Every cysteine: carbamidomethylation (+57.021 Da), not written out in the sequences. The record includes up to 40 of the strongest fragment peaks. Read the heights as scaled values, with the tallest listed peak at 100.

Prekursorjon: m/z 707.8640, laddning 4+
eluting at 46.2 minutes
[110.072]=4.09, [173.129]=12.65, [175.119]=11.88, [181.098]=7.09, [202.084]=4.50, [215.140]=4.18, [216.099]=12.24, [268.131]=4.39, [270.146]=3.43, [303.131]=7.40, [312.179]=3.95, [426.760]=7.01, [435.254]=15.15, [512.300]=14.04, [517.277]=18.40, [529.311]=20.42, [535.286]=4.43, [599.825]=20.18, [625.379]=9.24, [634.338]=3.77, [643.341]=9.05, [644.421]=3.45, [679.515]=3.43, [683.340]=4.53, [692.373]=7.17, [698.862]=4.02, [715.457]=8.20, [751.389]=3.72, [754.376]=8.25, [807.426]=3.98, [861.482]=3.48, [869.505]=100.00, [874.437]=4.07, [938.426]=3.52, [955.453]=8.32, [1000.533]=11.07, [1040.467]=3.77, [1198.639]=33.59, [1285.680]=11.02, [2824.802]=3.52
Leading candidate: STGSPASLASNLEISQSPTMPFLSLHR
Estimated confidence: 0.90
Other candidates: -
Formula: C122H198N34O41S
Theoretical neutral mass: 2827.4174 Da
Precursor error: +3.3 ppm
Source protein: TIR domain-containing adapter molecule 1 (TICAM1, Q8IUC6)
Measured neutral mass: 2827.427 Da
Residues whose order the peaks leave open: S1-E13, I14-Q16, P18-T19, P21-F22, S24-L25
Labelled peaks:
- y1, 175.119
- y2, 312.179
- y4, 512.300
- y5, 625.379
- y7, 869.505
- y7^2, 435.254
- y8, 1000.533
- y10, 1198.639
- y10^2, 599.825
- y11, 1285.680
- y11^2, 643.341
- y14^2, 807.426
- y11-H2O^2, 634.338
- y12-NH3^2, 698.862
- b8-H2O, 683.340
- b9-H2O, 754.376
- b11-H2O, 955.453
- int. SN, 202.084
- int. SQ, 216.099
- int. SQS, 303.131
- imm H, 110.072

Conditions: This one is from Homo sapiens. The protease here was trypsin. Fragmentation used: HCD.